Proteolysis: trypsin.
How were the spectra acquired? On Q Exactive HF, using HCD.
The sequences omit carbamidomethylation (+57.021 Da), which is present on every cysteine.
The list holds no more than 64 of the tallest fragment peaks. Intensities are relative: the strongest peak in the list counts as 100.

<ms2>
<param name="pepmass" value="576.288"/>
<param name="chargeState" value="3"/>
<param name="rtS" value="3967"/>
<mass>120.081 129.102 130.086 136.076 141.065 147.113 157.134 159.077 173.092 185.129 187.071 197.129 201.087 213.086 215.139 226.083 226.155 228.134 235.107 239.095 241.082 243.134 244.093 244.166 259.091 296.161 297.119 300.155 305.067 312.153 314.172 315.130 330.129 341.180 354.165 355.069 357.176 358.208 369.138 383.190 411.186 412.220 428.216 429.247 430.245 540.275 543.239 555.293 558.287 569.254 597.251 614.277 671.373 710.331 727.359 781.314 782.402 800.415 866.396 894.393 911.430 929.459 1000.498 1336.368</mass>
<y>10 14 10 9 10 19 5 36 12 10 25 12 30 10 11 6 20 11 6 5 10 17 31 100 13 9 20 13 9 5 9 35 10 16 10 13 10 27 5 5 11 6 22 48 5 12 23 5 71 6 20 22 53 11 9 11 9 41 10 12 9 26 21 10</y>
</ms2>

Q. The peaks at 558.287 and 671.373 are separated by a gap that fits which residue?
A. The step is 113.086; leucine or isoleucine (L/I) has residue mass 113.084 and matches it.

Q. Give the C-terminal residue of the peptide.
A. Lysine, K.

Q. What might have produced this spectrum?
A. {"DALNEALAEELEANPK": 0.99}

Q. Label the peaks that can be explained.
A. 129.10 = y1-H2O; 130.09 = y1-NH3; 147.11 = y1; 157.13 = internal-AL-CO; 159.08 = a2; 173.09 = internal-EA-CO; 185.13 = internal-AL; 187.07 = b2; 201.09 = internal-EA; 215.14 = internal-EL-CO; 226.08 = internal-NE-H2O; 226.16 = y2-H2O; 228.13 = internal-LN; 241.08 = internal-EE-H2O; 243.13 = internal-EL; 244.09 = internal-NE; 244.17 = y2; 259.09 = internal-EE; 296.16 = internal-EAL-H2O; 297.12 = internal-NEA-H2O; 300.16 = b3; 314.17 = internal-EAL; 315.13 = internal-NEA; 330.13 = internal-AEE; 341.18 = y3-NH3; 357.18 = internal-LNE; 358.21 = y3; 412.22 = y4-NH3; 428.22 = internal-ALNE; 429.25 = y4; 540.28 = y5-H2O; 543.24 = b5; 558.29 = y5; 597.25 = b6-NH3; 614.28 = b6; 671.37 = y6; 710.33 = b7-NH3; 727.36 = b7; 782.40 = y7-H2O; 800.42 = y7; 929.46 = y8; 1000.50 = y9